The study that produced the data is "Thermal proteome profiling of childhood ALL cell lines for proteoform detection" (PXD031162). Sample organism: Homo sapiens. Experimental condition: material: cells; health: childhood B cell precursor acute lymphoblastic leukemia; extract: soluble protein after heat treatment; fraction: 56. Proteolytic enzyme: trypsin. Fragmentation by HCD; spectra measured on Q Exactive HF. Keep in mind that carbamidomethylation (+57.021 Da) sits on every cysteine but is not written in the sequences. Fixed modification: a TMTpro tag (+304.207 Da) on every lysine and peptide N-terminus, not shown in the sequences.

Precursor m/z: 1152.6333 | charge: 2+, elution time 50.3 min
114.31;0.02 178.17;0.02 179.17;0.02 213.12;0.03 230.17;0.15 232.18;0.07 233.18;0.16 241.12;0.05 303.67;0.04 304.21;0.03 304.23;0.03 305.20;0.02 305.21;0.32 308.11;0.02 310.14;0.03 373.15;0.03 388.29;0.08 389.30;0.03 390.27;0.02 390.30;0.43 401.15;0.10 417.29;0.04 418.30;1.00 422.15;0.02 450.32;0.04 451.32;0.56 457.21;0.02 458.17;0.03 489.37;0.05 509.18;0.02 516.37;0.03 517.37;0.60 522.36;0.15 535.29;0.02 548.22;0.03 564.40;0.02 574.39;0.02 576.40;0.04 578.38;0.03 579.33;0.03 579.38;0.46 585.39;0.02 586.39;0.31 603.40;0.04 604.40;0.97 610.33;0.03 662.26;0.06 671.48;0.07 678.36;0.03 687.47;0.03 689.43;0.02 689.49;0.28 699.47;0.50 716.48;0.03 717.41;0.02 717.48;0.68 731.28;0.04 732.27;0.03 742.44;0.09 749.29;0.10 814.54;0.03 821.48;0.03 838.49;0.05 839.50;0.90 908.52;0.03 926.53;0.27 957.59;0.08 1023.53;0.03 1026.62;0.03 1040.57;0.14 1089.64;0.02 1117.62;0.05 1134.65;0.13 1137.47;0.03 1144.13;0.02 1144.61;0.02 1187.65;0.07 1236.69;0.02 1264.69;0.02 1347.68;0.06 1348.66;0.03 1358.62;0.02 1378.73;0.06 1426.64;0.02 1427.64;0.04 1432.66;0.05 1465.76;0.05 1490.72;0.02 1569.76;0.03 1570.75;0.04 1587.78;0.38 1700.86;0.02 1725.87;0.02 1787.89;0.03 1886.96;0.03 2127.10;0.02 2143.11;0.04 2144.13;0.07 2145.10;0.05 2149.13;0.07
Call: IVSLPE(me)CFNSPYGAK (90%)
Molecular formula: C93[13C]14H168N20[15N]4O29S; Precursor mass error: +1.7 ppm; Matched intensity: 82%; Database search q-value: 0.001; Protein: Omega-amidase NIT2 (NIT2, Q9NQR4); Position in protein: 38-52; Organism: Homo sapiens; Order taken from the database: none
Fragment assignments: 213.12: int. PE(me)-CO | 241.12: int. PE(me) | 305.21: cleaved tag | 308.11: int. CF | 390.30: a1 | 401.15: int. PE(me)C | 418.30: b1 | 422.15: int. CFN | 451.32: y1 | 489.37: a2 | 509.18: int. CFNS | 517.37: b2 | 522.36: y2 | 548.22: int. PE(me)CF | 576.40: a3 | 579.38: y3 | 586.39: b3-H2O | 604.40: b3 | 662.26: int. PE(me)CFN | 689.49: a4 | 699.47: b4-H2O | 717.48: b4 | 742.44: y4 | 749.29: int. PE(me)CFNS | 814.54: b5 | 839.50: y5 | 908.52: y6-H2O | 926.53: y6 | 957.59: b6 | 1023.53: y7-NH3 | 1040.57: y7 | 1089.64: a7 | 1117.62: b7 | 1144.13: precursor-NH3++ | 1187.65: y8 | 1236.69: a8 | 1264.69: b8 | 1347.68: y9 | 1378.73: b9 | 1465.76: b10 | 1490.72: y10 | 1569.76: y11-H2O | 1570.75: y11-NH3 | 1587.78: y11 | 1700.86: y12 | 1725.87: b12 | 1787.89: y13 | 1886.96: y14